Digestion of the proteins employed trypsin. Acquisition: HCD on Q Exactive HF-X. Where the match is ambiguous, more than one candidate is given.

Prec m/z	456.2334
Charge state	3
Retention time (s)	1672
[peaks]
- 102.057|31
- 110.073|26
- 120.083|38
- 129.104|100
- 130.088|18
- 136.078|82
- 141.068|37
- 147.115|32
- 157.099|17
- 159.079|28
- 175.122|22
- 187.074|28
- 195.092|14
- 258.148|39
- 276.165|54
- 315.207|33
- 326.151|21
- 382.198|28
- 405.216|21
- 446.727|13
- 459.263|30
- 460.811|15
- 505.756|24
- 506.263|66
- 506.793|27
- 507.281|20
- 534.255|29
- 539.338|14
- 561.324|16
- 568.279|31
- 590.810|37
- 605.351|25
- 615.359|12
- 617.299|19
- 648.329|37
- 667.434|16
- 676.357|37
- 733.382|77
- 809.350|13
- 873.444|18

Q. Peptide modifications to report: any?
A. None.

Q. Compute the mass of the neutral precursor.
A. First m/z − 1.00728, then × 3: 1365.678 Da.

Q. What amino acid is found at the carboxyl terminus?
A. It is lysine (K).

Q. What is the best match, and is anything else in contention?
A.
* ADLGHEEGVGSPAK (prob. 99%)

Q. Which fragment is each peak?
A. 102.057 (E immonium), 110.073 (H immonium), 129.104 (y1-H2O+), 130.088 (y1-NH3+), 147.115 (y1+), 159.079 (a2+), 187.074 (b2+), 315.207 (y3+), 459.263 (y5+), 505.756 (y10++), 590.810 (y12++), 615.359 (y7+), 648.329 (y13++), 809.350 (b8+), 873.444 (y9+)

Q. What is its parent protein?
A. DNA-binding response regulator (CKN69_01400, A0A2R7ZYJ2, Carnobacterium divergens), residues 121 to 134.

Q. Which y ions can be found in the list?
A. y1, y3, y5, y7, y9, y10, y12 and y13.

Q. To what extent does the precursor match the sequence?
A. m/z calculated: 456.2248. Resulting error: +18.9 ppm.

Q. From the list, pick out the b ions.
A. b2 and b8.